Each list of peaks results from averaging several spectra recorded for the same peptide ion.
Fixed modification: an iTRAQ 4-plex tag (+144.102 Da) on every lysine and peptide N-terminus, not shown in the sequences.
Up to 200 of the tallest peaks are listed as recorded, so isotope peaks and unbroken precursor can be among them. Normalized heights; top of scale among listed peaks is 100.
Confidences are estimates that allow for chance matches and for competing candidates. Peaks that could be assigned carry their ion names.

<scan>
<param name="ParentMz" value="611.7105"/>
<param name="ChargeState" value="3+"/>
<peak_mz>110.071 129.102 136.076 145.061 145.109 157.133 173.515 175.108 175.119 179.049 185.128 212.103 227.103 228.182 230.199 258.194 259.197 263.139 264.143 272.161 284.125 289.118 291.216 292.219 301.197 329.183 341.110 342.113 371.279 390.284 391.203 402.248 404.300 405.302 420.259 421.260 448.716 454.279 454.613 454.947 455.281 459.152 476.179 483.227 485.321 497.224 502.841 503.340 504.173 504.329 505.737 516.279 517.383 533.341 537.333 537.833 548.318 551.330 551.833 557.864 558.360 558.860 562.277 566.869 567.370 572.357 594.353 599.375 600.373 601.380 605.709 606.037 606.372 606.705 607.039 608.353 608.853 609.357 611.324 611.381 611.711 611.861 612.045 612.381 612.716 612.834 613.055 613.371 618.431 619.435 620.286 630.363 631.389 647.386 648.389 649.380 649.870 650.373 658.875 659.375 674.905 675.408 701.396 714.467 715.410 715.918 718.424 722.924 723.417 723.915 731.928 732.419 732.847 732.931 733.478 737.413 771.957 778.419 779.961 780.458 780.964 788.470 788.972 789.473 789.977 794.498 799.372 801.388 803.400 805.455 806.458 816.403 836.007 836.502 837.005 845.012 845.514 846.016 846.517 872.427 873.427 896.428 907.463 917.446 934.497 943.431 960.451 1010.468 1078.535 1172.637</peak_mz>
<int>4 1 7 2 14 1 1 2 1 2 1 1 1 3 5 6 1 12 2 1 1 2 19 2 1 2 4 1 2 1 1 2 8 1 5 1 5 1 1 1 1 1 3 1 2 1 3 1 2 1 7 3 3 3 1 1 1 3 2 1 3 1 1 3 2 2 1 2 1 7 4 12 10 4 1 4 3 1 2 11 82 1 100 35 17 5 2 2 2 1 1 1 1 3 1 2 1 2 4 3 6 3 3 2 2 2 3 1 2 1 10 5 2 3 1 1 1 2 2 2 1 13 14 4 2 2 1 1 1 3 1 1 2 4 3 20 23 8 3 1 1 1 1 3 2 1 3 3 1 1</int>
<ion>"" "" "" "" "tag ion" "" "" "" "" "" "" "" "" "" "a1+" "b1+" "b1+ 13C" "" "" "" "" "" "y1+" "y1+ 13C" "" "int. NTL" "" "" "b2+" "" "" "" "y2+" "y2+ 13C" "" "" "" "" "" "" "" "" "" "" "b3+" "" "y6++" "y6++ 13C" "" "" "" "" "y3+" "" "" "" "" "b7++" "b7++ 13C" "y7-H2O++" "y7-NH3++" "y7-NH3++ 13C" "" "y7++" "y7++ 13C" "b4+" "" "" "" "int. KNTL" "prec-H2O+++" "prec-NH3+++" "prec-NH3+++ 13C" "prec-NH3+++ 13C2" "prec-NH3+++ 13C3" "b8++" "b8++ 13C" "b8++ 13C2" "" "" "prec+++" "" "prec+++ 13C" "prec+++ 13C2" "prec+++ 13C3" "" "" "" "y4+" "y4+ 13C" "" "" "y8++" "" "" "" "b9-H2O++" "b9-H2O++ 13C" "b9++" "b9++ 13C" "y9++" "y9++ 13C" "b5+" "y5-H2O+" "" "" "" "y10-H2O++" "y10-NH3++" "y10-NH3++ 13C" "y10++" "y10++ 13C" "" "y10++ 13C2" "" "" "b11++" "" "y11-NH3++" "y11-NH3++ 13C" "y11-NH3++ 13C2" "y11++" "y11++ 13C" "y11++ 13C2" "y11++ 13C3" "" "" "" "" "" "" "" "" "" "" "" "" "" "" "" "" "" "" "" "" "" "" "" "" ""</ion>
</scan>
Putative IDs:
- LLNSEQKNTLLK	0.99
Modified residues: only the fixed ones | Elemental formula: C73[13C]9H145N20[15N]3O23 | Calculated mass: 1832.1097 Da | Explained intensity: 66% | Cleavages seen: 11 of 11 | Protein match: Merozoite surface protein 1 (MSP1, Q8I0U8) | Location: 1414-1425 | Order taken from the database: none

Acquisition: The sample analysed here came from Plasmodium falciparum. Fragmentation was done with HCD.